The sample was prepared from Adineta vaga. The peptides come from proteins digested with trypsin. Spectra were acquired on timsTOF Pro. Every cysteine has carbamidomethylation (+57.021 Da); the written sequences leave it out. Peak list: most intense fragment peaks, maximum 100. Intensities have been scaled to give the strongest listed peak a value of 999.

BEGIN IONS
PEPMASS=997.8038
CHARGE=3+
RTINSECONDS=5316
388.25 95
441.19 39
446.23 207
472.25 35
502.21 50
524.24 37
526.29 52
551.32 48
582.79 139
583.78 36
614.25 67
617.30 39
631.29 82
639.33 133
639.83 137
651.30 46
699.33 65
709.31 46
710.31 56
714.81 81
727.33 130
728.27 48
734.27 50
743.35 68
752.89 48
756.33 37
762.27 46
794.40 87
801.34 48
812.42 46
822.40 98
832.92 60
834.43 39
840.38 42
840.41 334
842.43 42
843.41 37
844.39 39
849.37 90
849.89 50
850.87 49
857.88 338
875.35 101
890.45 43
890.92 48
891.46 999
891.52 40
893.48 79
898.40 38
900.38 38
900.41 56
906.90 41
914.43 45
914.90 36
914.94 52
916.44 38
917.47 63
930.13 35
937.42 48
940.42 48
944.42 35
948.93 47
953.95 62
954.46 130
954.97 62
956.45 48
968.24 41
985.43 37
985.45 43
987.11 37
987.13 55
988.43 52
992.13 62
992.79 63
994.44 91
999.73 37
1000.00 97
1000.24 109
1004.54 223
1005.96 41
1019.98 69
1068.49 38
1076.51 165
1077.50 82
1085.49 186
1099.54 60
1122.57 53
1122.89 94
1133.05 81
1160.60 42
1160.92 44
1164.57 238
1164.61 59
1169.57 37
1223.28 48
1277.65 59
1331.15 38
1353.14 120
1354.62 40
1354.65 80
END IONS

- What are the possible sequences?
  NATPDDLINMQNCNLLCLPENYQLK
P(correct): 99%

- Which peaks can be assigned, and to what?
  y3 388.25 | y4 551.32 | y6 794.40 | y7 891.46 | y7 2+ 446.23 | y8 1004.54 | y9 1164.57 | y9 2+ 582.79 | y10 1277.65 | y10 2+ 639.33 | y12 2+ 752.89 | y13 2+ 832.92 | y15 2+ 953.95 | y17 2+ 1076.51 | y18 2+ 1133.05 | y22 2+ 1353.14 | b6 614.25 | b7 727.33 | b8 840.41 | b9 954.46 | b10 1085.49 | b7-H2O 709.31 | b7-NH3 710.31 | b8-H2O 822.40 | b9-NH3 937.42 | a7 699.33 | parent-NH3 3+ 992.13 | internal NCNL 502.21 | y10 2+ isotope 639.83

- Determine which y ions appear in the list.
  y3, y4, y6, y7, y8, y9, y10, y12, y13, y15, y17, y18 and y22.

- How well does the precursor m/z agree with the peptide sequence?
  Theoretical m/z 997.8051; mass error -1.4 ppm.

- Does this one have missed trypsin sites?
  The peptide contains none.